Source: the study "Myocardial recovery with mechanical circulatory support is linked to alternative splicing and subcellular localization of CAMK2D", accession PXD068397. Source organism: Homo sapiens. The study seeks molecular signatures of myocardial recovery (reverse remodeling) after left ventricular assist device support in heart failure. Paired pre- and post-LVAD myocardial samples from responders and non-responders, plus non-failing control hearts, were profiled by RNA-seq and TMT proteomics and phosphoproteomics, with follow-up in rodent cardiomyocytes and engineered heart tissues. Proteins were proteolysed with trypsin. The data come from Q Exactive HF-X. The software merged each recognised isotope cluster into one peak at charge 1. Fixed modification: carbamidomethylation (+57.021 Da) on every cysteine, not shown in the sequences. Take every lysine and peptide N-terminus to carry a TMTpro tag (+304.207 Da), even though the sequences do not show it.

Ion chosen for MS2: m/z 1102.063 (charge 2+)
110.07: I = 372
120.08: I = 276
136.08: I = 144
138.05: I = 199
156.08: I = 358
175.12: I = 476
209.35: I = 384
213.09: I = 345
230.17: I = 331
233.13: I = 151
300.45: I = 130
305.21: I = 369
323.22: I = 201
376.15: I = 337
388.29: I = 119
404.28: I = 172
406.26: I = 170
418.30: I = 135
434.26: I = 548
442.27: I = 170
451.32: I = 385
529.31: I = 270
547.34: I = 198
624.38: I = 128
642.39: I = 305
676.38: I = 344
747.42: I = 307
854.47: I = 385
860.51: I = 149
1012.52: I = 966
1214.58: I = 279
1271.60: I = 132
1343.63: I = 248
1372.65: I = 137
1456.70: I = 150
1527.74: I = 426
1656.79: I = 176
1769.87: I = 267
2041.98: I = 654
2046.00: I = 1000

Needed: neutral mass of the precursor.
2202.111 Da, calculated as (m/z − 1.00728) × 2.

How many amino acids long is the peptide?
16 amino acid residues.

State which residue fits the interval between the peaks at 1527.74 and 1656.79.
Subtraction gives 129.05, which matches the residue mass of glutamate (E) (129.04).

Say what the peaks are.
y1	175.12
y8	1012.52
y10	1214.58
y11	1343.63
y12	1456.70
y13	1527.74
y14	1656.79
y15	1769.87
b1	434.26
b2	547.34
b3	676.38
b4	747.42
b5	860.51
a1	406.26
F immonium	120.08
cleaved tag	305.21

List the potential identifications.
EIEAIESDSFVQQTFR
Certainty: very high

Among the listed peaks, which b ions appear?
b1, b2, b3, b4 and b5.

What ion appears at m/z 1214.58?
You are looking at y10 at m/z 1214.58, which corresponds to the last 10 residues (SDSFVQQTFR), charge 1+.

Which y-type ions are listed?
y1, y8, y10, y11, y12, y13, y14 and y15.

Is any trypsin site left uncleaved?
No missed sites.